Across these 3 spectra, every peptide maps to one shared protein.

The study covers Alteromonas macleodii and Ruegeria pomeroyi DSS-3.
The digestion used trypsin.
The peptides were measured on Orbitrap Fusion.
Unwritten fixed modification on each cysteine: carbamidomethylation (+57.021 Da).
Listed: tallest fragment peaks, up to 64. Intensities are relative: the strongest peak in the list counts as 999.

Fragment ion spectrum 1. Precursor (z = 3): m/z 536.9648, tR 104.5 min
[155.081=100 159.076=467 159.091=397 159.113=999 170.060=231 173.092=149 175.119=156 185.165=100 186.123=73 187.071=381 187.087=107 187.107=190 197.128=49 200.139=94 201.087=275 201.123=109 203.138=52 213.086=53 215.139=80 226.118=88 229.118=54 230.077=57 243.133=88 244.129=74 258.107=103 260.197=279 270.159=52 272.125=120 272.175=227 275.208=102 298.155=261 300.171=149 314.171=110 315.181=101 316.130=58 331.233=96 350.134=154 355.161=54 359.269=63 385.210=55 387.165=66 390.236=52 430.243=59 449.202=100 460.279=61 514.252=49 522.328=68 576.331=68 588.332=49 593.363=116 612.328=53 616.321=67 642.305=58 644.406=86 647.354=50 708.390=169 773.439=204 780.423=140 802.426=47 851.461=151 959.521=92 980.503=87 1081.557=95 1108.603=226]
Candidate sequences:
1. SVWKGPFVDAYVLK (99%)
Peaks accounted for:
a2	159.113
immonium W	159.091
y2	260.197
y10	1108.603
b2	187.107
y6	708.390
internal DAY	350.134
y5	593.363
internal VDAY	449.202
y5-NH3	576.331
y4	522.328
y3	359.269
internal KGPF	430.243
b7	802.426
Looks chimeric with: DAAEAATEAGFSVDKK, 3+, precursor 537.26. Ions: b2 187.071, b3 258.107, y2 275.208, y3 390.236, y7 780.423, y8 851.461, y9 980.503, y10 1081.557

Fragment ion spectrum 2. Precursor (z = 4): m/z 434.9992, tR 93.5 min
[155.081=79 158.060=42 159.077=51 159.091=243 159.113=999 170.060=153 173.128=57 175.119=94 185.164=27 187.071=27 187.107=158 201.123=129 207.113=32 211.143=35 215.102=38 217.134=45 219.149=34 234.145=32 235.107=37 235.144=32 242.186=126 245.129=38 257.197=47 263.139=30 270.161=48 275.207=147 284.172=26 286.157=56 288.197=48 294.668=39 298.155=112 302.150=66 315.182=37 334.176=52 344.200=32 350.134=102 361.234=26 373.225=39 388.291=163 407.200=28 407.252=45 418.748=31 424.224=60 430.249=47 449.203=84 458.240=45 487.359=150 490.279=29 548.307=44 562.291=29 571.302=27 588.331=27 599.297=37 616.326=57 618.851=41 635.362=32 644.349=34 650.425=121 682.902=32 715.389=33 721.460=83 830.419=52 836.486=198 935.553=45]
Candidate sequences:
1. SVWKGPFVDAYVLKK (99%)
Peaks accounted for:
a2	159.113
immonium W	159.091
y7	836.486
y3	388.291
b2	187.107
y4	487.359
y2	275.207
internal LK	242.186
y5	650.425
internal DAY	350.134
internal VDAY	449.203
y6	721.460
internal GP	155.081
internal GPF	302.150
internal VW	286.157
internal AYV	334.176
internal DA-CO	159.077
y2-H2O	257.197
y8	935.553
internal PF-CO	217.134
y11²⁺	618.851
internal PF	245.129
internal VD	215.102
internal WK	315.182
internal AY	235.107
internal YV-CO	235.144
y12²⁺	682.902
internal AY-CO	207.113
y7²⁺	418.748
internal YV	263.139
internal DA	187.071
y6²⁺	361.234

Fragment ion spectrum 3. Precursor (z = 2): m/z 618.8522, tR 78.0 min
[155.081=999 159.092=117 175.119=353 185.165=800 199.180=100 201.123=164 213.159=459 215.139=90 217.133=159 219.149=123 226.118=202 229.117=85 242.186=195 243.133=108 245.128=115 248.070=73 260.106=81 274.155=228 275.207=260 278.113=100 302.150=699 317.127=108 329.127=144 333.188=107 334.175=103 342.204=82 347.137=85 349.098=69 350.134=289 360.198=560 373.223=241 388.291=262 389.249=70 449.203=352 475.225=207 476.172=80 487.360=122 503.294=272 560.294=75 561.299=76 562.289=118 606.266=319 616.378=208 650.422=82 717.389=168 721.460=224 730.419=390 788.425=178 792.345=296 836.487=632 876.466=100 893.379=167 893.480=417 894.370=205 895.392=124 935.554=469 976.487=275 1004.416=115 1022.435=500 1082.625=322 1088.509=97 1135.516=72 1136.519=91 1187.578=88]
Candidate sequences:
1. GPFVDAYVLKK (99%)
Peaks accounted for:
b2	155.081
b3	302.150
y7	836.487
y8	935.554
internal VDAY	449.203
y9	1082.625
internal DAY	350.134
y3	388.291
y2	275.207
a3	274.155
y6	721.460
y4	487.360
internal AYV	334.175
y5	650.422
Looks chimeric with: VLETWMDGQR, 2+, precursor 617.80. Ions: y1 175.119, b2 213.159, b3 342.204, y3 360.198, y4 475.225, y5 606.266, y6 792.345, y8 1022.435, y9 1135.516

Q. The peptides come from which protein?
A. Small ribosomal subunit protein uS19 (rpsS, Q5LW58, Ruegeria pomeroyi).

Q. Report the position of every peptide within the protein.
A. SVWKGPFVDAYVLK (4-17), SVWKGPFVDAYVLKK (4-18), GPFVDAYVLKK (8-18).

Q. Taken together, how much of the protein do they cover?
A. The protein has 92 residues and they cover 15 of them (16%).